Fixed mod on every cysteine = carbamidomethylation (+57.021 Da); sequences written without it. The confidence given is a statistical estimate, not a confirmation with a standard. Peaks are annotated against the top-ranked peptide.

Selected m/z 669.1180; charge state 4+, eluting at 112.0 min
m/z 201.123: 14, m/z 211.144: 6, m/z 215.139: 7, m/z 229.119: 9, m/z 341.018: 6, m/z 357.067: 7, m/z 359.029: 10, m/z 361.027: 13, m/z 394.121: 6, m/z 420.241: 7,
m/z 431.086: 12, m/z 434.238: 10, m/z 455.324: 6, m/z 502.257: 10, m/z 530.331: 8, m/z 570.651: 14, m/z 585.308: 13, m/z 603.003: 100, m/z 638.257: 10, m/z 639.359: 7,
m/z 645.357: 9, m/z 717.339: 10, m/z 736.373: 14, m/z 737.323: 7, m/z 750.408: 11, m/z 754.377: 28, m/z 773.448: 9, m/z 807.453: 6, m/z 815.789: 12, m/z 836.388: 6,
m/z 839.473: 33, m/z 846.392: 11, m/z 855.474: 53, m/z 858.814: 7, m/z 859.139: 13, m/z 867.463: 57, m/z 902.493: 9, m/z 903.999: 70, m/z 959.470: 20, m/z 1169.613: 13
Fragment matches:
- 201.123: a2+
- 211.144: LP internal
- 229.119: b2+
- 434.238: b9++
- 530.331: y4+
- 570.651: y14+++
- 603.003: y15+++
- 645.357: y5+
- 736.373: b8-H2O+
- 750.408: y12++
- 754.377: b8+
- 773.448: y6+
- 815.789: y22+++
- 839.473: a9+
- 855.474: y14++
- 858.814: y23+++
- 867.463: b9+
- 902.493: y7+
- 903.999: y15++
Putative peptide: VEGRPGASLPPLNLQELEKDLIER - 0.90
Modified residues: none
Chemical formula: C117H197N33O38
Theoretical neutral mass: 2672.4497 Da
Error: -2.6 ppm
Explained intensity: 70%
Backbone bonds with an ion: 10 of 23
Observed mass: 2672.443 Da
Residues the ladder does not order: G3-S8, P11-L12, N13-L17, L21-R24

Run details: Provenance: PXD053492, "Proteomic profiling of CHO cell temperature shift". Sample from Cricetulus griseus. Sample conditions: strain: CHO-K1 (monoclonal antibody producing); material: cells; medium: SFM-II; treatment: 37 °C (no shift). Cleaved with trypsin. Instrument: Orbitrap Eclipse (fragmentation by HCD).